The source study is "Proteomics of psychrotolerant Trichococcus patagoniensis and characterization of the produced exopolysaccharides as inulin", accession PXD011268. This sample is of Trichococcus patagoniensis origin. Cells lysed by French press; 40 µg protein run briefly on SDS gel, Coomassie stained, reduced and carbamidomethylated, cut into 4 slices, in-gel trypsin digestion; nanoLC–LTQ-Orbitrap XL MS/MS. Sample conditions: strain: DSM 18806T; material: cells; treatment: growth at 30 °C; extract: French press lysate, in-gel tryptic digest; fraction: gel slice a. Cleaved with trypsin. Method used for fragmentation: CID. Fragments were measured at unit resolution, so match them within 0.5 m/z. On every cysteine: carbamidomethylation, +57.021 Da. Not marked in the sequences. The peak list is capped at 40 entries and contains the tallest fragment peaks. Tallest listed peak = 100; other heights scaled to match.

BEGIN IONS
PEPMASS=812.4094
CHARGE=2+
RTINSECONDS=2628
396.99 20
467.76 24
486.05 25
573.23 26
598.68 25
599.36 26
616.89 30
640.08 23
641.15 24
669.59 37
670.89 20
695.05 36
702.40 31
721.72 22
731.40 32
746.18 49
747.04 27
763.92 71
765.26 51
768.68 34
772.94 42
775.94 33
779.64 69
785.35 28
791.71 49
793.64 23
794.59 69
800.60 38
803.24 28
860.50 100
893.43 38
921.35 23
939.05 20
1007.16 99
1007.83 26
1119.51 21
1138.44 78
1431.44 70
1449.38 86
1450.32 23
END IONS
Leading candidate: TLAEAMFGTEDALVR
Match probability: 0.99
Theoretical neutral mass: 1622.7974 Da; Precursor mass error: +4.2 ppm; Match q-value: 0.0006; Source protein: ATP-dependent Clp protease ATP-binding subunit ClpC (C8U37_12244, A0A2T5IC84); Protein positions: 564-578; Protein's organism: Trichococcus patagoniensis; Precursor neutral mass: 1622.804 Da
Matched peaks:
- y5, 573.23
- y6 +E, 702.40
- y8 +GT, 860.50
- y9 +F, 1007.16
- y10 +M, 1138.44
- y12++ +EA, 669.59
- b5, 486.05
- b6 +M, 616.89
- b7 +F, 763.92
- b14, 1449.38
- b4-H2O, 396.99
- b7-H2O, 746.18
- b14-H2O, 1431.44
- b7-H2O iso1, 747.04
- b14 iso1, 1450.32